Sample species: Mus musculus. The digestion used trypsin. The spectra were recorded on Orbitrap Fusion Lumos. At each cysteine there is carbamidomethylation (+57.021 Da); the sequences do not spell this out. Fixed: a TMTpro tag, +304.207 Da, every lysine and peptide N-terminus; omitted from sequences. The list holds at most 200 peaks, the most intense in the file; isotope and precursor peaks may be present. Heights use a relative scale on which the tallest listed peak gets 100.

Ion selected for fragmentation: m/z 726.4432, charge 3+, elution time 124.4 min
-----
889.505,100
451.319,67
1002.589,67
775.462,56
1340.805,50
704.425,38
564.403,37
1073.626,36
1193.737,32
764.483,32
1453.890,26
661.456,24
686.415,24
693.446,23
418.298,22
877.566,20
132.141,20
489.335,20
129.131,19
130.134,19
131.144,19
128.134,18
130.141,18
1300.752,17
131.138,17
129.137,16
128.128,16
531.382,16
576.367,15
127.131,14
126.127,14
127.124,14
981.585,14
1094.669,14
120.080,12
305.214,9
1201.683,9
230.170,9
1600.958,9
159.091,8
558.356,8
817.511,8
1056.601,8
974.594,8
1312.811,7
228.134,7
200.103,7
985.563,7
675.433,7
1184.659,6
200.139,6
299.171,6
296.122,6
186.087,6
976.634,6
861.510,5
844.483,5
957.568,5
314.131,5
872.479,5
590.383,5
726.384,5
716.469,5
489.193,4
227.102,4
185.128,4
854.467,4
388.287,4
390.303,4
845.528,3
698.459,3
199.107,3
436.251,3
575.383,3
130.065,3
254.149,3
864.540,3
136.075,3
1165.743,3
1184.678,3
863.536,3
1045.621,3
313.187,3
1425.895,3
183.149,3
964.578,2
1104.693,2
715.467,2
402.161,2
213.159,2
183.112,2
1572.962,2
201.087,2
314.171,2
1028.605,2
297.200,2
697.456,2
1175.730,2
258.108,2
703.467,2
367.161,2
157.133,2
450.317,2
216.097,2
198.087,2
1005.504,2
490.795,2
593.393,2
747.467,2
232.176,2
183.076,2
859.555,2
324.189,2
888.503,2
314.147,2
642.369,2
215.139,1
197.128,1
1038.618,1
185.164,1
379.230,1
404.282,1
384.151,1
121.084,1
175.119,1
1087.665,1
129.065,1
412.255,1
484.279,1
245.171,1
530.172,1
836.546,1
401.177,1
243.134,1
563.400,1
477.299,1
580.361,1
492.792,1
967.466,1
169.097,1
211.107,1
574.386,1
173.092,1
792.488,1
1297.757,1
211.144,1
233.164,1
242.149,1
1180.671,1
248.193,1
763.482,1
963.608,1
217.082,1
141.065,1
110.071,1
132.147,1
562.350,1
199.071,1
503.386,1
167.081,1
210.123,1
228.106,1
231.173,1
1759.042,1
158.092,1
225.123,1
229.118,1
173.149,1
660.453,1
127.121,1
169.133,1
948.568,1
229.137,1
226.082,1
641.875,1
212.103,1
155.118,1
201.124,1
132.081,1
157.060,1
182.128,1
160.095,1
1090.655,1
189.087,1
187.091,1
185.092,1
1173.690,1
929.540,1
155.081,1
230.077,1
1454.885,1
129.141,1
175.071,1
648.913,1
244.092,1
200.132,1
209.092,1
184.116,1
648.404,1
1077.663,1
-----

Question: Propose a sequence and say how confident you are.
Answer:
1. LASQANIAQVLAELK 0.99

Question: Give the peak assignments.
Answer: 126.13 is tag reporter; 127.12 is tag reporter; 127.12 is tag reporter; 127.13 is tag reporter; 128.13 is tag reporter; 128.13 is tag reporter; 129.13 is tag reporter; 129.14 is tag reporter; 129.14 is tag reporter; 130.13 is tag reporter; 130.14 is tag reporter; 131.14 is tag reporter; 131.14 is tag reporter; 132.14 is tag reporter; 132.15 is tag reporter; 157.13 is int(IA-CO); 158.09 is int(AN-CO); 173.09 is int(AE-CO); 183.08 is int(AE-H2O); 185.13 is int(IA); 185.16 is int(VL-CO); 186.09 is int(AN); 187.09 is int(AN) isotope; 198.09 is int(SQ-H2O); 200.10 is int(QA); 200.14 is int(NI-CO); 201.09 is int(AE); 213.16 is int(VL); 215.14 is int(EL-CO); 216.10 is int(SQ); 225.12 is int(EL-H2O); 228.13 is int(NI); 229.14 is int(NI) isotope; 243.13 is int(EL); 299.17 is int(ANI); 305.21 is whole tag; 313.19 is int(IAQ); 314.15 is int(QAN); 314.17 is int(LAE); 390.30 is a1; 401.18 is int(SQAN); 412.26 is int(IAQV); 418.30 is b1; 451.32 is y1; 489.34 is b2; 558.36 is b3-H2O; 564.40 is y2; 576.37 is b3; 675.43 is y3-H2O; 686.42 is b4-H2O; 693.45 is y3; 704.43 is b4; 747.47 is a5; 764.48 is y4; 775.46 is b5; 859.56 is y5-H2O; 861.51 is a6; 872.48 is b6-NH3; 877.57 is y5; 889.51 is b6; 974.59 is a7; 976.63 is y6; 985.56 is b7-NH3; 1002.59 is b7; 1056.60 is b8-NH3; 1073.63 is b8; 1087.67 is y7-NH3; 1104.69 is y7; 1173.69 is a9; 1175.73 is y8; 1184.66 is b9-NH3; 1201.68 is b9; 1300.75 is b10